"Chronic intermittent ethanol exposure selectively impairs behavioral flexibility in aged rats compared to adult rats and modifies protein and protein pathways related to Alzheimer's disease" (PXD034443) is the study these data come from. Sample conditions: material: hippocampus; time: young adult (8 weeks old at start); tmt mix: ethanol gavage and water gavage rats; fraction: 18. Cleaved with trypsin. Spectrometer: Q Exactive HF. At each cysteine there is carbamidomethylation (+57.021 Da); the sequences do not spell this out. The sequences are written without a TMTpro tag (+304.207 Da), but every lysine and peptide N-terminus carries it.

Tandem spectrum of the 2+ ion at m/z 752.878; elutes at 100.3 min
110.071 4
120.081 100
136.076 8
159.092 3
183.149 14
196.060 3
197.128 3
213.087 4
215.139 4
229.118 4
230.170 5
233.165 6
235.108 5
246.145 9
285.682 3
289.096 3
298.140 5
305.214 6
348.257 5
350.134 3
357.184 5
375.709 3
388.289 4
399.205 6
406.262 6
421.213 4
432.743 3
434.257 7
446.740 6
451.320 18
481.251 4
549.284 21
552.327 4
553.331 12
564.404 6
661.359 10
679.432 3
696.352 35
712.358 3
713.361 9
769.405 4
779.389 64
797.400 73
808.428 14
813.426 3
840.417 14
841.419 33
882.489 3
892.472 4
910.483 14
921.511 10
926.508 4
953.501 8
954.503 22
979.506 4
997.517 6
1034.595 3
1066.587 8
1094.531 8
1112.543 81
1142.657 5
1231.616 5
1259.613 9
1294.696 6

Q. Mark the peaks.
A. 120.081 = imm(F); 197.128 = internal TL-18; 215.139 = internal TL; 229.118 = y2-17; 246.145 = y2; 305.214 = whole tag; 350.134 = internal SDF; 406.262 = a1; 434.257 = b1; 549.284 = b2; 696.352 = b3; 769.405 = a4; 779.389 = b4-18; 797.400 = b4; 882.489 = a5; 892.472 = b5-18; 910.483 = b5; 979.506 = b6-18; 997.517 = b6; 1094.531 = b7-18; 1112.543 = b7; 1231.616 = a8; 1259.613 = b8

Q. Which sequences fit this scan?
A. EDFTLSDFIN, 99%

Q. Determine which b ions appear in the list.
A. b1, b2, b3, b4, b5, b6, b7 and b8.

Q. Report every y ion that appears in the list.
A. y2.

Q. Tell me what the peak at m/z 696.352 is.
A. The peak at m/z 696.352 belongs to b3, i.e. the first 3 residues (EDF), charge 1+.